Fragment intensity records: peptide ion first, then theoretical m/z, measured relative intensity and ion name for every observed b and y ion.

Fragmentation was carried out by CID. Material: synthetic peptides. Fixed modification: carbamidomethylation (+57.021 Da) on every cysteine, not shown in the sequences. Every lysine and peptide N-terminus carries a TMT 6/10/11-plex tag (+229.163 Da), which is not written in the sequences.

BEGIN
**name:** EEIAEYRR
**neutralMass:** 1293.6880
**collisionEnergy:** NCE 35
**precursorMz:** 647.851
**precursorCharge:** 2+
* 331.220;4 [y2+]
* 347.685;1 [y5++]
* 359.213;14 [b1+]
* 468.749;6 [y7++]
* 488.255;23 [b2+]
* 494.283;25 [y3+]
* 560.795;23 [b7++]
* 601.339;14 [b3+]
* 623.326;2 [y4+]
* 672.377;11 [b4+]
* 694.363;4 [y5+]
* 801.419;62 [b5+]
* 807.447;13 [y6+]
* 936.490;11 [y7+]
* 964.482;11 [b6+]
* 1120.584;100 [b7+]
END

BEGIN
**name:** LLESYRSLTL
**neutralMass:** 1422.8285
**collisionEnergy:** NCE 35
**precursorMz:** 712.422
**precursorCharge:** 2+
* 233.150;7 [y2+]
* 295.187;2 [y5++]
* 343.254;41 [b1+]
* 420.235;3 [y7++]
* 456.338;25 [b2+]
* 484.756;1 [y8++]
* 496.292;35 [b6++]
* 539.808;28 [b7++]
* 541.298;6 [y9++]
* 585.381;65 [b3+]
* 589.367;17 [y5+]
* 596.350;26 [b8++]
* 646.874;100 [b9++]
* 672.413;25 [b4+]
* 752.430;9 [y6+]
* 835.476;19 [b5+]
* 839.462;64 [y7+]
* 968.505;44 [y8+]
* 991.577;2 [b6+]
* 1078.609;1 [b7+]
* 1081.589;81 [y9+]
* 1191.693;5 [b8+]
END

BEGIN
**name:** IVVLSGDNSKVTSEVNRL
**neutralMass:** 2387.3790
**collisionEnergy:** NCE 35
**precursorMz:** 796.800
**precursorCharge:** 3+
* 315.682;8 [y5++]
* 343.254;17 [b1+]
* 402.246;1 [y3+]
* 442.323;19 [b2+]
* 501.314;11 [y4+]
* 541.391;19 [b3+]
* 630.357;3 [y5+]
* 637.885;5 [y9++]
* 654.475;15 [b4+]
* 681.401;5 [y10++]
* 717.389;8 [y6+]
* 736.448;21 [b10++]
* 738.423;100 [y11++]
* 741.507;9 [b5+]
* 785.982;7 [b11++]
* 818.437;11 [y7+]
* 824.447;8 [y13++]
* 836.506;8 [b12++]
* 867.963;24 [y14++]
* 880.022;5 [b13++]
* 913.556;39 [b7+]
* 917.505;12 [y8+]
* 924.505;27 [y15++]
* 944.543;29 [b14++]
* 974.039;33 [y16++]
* 994.077;5 [b15++]
* 1023.573;63 [y17++]
* 1027.599;3 [b8+]
* 1051.099;8 [b16++]
* 1114.631;1 [b9+]
END

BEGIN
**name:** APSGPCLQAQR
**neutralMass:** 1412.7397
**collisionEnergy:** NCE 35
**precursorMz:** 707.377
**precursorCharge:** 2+
* 301.207;34 [b1+]
* 374.215;3 [y3+]
* 398.260;1 [b2+]
* 436.724;2 [y7++]
* 465.235;1 [y8++]
* 485.292;6 [b3+]
* 502.273;4 [y4+]
* 542.314;8 [b4+]
* 557.277;13 [y10++]
* 615.357;4 [y5+]
* 775.388;2 [y6+]
* 799.397;7 [b6+]
* 872.441;9 [y7+]
* 912.481;8 [b7+]
* 929.462;10 [y8+]
* 1016.494;7 [y9+]
* 1040.540;9 [b8+]
* 1111.577;5 [b9+]
* 1113.547;100 [y10+]
* 1239.635;7 [b10+]
END

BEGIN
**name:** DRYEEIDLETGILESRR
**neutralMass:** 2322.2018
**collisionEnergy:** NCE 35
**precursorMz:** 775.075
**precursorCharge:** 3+
* 345.197;29 [b1+]
* 418.252;7 [y3+]
* 461.727;7 [b5++]
* 466.270;29 [y8++]
* 575.783;43 [b7++]
* 587.333;100 [y10++]
* 632.325;7 [b8++]
* 660.379;21 [y5+]
* 696.846;21 [b9++]
* 701.388;21 [y12++]
* 747.370;14 [b10++]
* 830.484;7 [y7+]
* 832.422;14 [b12++]
* 888.964;7 [b13++]
* 911.963;7 [y15++]
* 922.447;14 [b5+]
* 953.486;29 [b14++]
* 990.013;21 [y16++]
* 1075.052;57 [b16++]
* 1150.558;29 [b7+]
* 1392.684;14 [b9+]
END

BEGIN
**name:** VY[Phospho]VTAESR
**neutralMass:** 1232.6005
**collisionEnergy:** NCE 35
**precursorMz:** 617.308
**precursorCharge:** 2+
* 175.119;1 [y1+]
* 262.151;72 [y2+]
* 329.239;8 [b1+]
* 391.194;10 [y3+]
* 462.231;7 [y4+]
* 563.278;6 [y5+]
* 572.268;7 [b2+]
* 662.347;4 [y6+]
* 671.337;11 [b3+]
* 772.384;9 [b4+]
* 843.422;14 [b5+]
* 905.376;13 [y7+]
* 972.464;100 [b6+]
* 1059.496;7 [b7+]
END

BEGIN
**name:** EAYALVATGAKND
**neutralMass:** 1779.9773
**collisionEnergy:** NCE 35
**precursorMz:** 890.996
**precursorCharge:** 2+
* 359.213;20 [b1+]
* 417.730;1 [y6++]
* 430.250;30 [b2+]
* 559.324;3 [y9++]
* 593.313;48 [b3+]
* 605.346;17 [y3+]
* 664.350;73 [b4+]
* 676.383;17 [y4+]
* 711.893;2 [y12++]
* 733.404;47 [y5+]
* 767.456;58 [b11++]
* 777.434;100 [b5+]
* 824.477;77 [b12++]
* 834.452;71 [y6+]
* 876.503;61 [b6+]
* 905.489;81 [y7+]
* 947.540;46 [b7+]
* 1004.557;62 [y8+]
* 1048.588;20 [b8+]
* 1105.609;5 [b9+]
* 1117.641;37 [y9+]
* 1176.646;9 [b10+]
* 1188.679;30 [y10+]
* 1351.742;16 [y11+]
* 1422.779;14 [y12+]
END

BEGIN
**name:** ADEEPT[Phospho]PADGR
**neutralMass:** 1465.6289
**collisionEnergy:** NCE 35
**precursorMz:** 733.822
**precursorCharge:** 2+
* 232.140;19 [y2+]
* 301.207;2 [b1+]
* 347.167;4 [y3+]
* 416.234;18 [b2+]
* 515.257;100 [y5+]
* 545.277;11 [b3+]
* 583.722;1 [y10++]
* 674.319;45 [b4+]
* 696.271;8 [y6+]
* 771.372;1 [b5+]
* 793.324;17 [y7+]
* 922.367;2 [y8+]
* 952.386;3 [b6+]
* 1051.409;3 [y9+]
* 1120.476;3 [b8+]
* 1235.503;21 [b9+]
* 1292.525;2 [b10+]
END